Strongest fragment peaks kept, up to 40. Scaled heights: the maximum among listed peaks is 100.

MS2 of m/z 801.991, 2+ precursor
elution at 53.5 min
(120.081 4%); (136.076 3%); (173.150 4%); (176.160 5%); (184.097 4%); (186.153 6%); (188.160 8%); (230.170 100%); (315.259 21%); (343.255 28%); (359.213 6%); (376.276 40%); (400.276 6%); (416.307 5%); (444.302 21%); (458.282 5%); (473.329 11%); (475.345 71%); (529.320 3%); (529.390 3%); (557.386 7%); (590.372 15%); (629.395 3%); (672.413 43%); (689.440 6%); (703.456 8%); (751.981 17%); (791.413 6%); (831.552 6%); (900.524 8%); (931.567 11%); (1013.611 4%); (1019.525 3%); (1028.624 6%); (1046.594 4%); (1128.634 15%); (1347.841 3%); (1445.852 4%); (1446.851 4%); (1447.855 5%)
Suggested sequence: (+229.16)-LTLDK(+100.02)LDVK(+229.16)
Confidence: 0.90
Molecular formula: C67[13C]8H129N13[15N]2O22
Calculated mass: 1601.9646 Da
Explained intensity: 76%
Bonds covered: 8 of 8
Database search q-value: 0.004
Precursor neutral mass: 1601.967 Da
Ions assigned: 376.276 [y1] | 475.345 [y2] | 590.372 [y3] | 703.456 [y4] | 931.567 [y5] | 1046.594 [y6] | 343.255 [b1] | 444.302 [b2] | 557.386 [b3] | 672.413 [b4] | 900.524 [b5] | 1013.611 [b6] | 1128.634 [b7] | 315.259 [a1] | 416.307 [a2] | 529.390 [a3] | 230.170 [intact tag]

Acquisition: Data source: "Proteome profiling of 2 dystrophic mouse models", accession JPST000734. The biological material was derived from Mus musculus. Recorded for this sample: strain: C57BL/6 background; material: tibialis anterior muscle; health: mixed: healthy and Duchenne muscular dystrophy models; multiplexed genotypes: wild type, mdx, mdx52 (3 mice each); fraction: IEF fraction 24. Peptides were produced with trypsin as the protease. Mass spectrometer: Q Exactive. Fragmentation method: HCD.